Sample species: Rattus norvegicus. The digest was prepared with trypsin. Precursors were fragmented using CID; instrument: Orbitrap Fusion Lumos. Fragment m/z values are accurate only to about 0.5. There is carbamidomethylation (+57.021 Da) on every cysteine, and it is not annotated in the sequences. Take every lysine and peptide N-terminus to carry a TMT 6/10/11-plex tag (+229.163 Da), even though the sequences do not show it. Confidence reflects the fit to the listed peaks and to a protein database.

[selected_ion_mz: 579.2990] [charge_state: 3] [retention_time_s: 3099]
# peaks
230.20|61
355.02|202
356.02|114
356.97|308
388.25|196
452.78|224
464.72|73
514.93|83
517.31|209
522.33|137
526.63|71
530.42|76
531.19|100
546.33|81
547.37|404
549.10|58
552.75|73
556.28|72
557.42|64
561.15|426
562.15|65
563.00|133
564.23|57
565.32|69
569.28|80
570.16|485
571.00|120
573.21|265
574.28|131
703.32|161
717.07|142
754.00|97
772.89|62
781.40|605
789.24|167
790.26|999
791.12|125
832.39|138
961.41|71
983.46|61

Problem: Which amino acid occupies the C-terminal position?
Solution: Residue: arginine (R).

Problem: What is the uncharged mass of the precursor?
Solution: Using (m/z − 1.00728) × 3, the mass is 1734.875 Da.

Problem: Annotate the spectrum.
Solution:
y5++: 452.78
y6++: 517.31
b4: 703.32
b5: 832.39
b6: 961.41
b8++: 717.07
b9++: 781.40
b3-H2O: 556.28
a3: 546.33
y4++ or y7+++: 388.25

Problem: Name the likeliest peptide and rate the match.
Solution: {"SQEEEENKER": "99%"}

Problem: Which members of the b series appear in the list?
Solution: b4, b5, b6, b8 and b9.

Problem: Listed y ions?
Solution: y5 and y6.

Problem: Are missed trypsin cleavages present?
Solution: The peptide has 1, after K8.

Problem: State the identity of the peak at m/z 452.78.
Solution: m/z 452.78 is due to y5++, that is, the last 5 residues (ENKER), charge 2+.